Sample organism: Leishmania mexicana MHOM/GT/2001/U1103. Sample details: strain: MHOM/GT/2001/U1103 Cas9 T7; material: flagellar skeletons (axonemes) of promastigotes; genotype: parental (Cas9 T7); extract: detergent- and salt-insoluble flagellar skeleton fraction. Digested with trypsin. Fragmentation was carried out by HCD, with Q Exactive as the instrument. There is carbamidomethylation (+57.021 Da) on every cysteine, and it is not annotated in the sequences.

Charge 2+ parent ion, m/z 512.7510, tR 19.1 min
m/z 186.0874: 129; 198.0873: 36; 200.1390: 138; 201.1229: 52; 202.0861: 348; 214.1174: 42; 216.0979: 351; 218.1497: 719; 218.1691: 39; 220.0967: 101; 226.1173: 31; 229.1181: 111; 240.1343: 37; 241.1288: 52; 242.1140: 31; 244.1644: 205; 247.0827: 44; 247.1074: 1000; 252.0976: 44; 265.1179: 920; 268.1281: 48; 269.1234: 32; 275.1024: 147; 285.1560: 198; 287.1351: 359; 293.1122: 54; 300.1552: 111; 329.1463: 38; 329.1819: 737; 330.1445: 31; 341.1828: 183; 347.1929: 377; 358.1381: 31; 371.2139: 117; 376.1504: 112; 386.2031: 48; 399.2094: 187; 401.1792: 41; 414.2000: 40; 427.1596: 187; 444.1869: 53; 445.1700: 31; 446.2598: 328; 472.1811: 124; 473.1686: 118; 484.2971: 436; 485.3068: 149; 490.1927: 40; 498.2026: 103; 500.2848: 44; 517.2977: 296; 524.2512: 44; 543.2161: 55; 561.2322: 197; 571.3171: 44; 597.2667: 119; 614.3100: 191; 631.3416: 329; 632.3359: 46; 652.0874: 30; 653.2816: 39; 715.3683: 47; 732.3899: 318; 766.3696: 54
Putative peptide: EYTNAVEAK (prob. 0.99)
Modified residues: none | Molecular formula: C44H69N11O17 | Error: +0.2 ppm | Explained intensity: 60% | Backbone bonds with an ion: 6 of 8 | Protein: Prohibitin (LMXM_34_0070, E9B5P5) | Taxon: Leishmania mexicana | Observed mass: 1023.487 Da | Residues whose order the peaks leave open: E1-Y2, A8-K9
Fragment matches:
m/z 186.0874: 129 internal NA; 198.0873: 36 internal TN-H2O; 200.1390: 138 y2-H2O+; 201.1229: 52 y2-NH3+; 202.0861: 348 none; 214.1174: 42 none; 216.0979: 351 internal TN; 218.1497: 719 y2+; 218.1691: 39 none; 220.0967: 101 none; 226.1173: 31 none; 229.1181: 111 internal VE; 240.1343: 37 none; 241.1288: 52 none; 242.1140: 31 none; 244.1644: 205 none; 247.0827: 44 none; 247.1074: 1000 none; 252.0976: 44 none; 265.1179: 920 a2+; 268.1281: 48 none; 269.1234: 32 internal TNA-H2O; 275.1024: 147 b2-H2O+; 285.1560: 198 internal NAV; 287.1351: 359 internal TNA; 293.1122: 54 b2+; 300.1552: 111 internal AVE; 329.1463: 38 none; 329.1819: 737 y3-H2O+; 330.1445: 31 none; 341.1828: 183 none; 347.1929: 377 y3+; 358.1381: 31 none; 371.2139: 117 none; 376.1504: 112 b3-H2O+; 386.2031: 48 internal TNAV; 399.2094: 187 none; 401.1792: 41 none; 414.2000: 40 internal NAVE; 427.1596: 187 none; 444.1869: 53 none; 445.1700: 31 none; 446.2598: 328 y4+; 472.1811: 124 none; 473.1686: 118 none; 484.2971: 436 none; 485.3068: 149 none; 490.1927: 40 b4-H2O+; 498.2026: 103 none; 500.2848: 44 none; 517.2977: 296 y5+; 524.2512: 44 none; 543.2161: 55 none; 561.2322: 197 b5-H2O+; 571.3171: 44 none; 597.2667: 119 none; 614.3100: 191 y6-NH3+; 631.3416: 329 y6+; 632.3359: 46 none; 652.0874: 30 none; 653.2816: 39 none; 715.3683: 47 y7-NH3+; 732.3899: 318 y7+; 766.3696: 54 none